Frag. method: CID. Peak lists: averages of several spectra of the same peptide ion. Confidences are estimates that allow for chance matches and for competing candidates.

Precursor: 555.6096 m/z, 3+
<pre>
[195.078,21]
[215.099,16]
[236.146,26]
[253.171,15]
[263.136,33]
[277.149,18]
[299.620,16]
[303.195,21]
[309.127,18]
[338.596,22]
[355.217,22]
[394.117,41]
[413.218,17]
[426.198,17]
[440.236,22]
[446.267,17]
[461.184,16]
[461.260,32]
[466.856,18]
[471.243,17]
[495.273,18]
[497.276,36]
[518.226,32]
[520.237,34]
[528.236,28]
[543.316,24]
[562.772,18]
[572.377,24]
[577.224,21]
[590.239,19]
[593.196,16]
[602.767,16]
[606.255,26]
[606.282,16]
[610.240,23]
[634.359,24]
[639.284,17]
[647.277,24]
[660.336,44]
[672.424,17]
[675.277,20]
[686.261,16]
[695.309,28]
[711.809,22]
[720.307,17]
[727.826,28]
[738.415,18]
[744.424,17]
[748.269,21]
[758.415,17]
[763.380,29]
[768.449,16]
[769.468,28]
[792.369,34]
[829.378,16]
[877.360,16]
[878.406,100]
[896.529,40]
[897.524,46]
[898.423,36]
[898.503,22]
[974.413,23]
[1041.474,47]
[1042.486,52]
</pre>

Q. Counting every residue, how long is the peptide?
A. 14 residues in total.

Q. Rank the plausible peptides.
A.
* VYVVYYSMYGHVGK [99%]

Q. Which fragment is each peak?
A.
mz,ion
878.406,y8
1042.486,y9 iso1
1041.474,y9
660.336,y6
497.276,y5
263.136,b2
303.195,y3
426.198,int(VYY)
602.767,y10^2+

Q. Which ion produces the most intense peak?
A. m/z 878.406: y8, the last 8 residues (SMYGHVGK), charge 1+.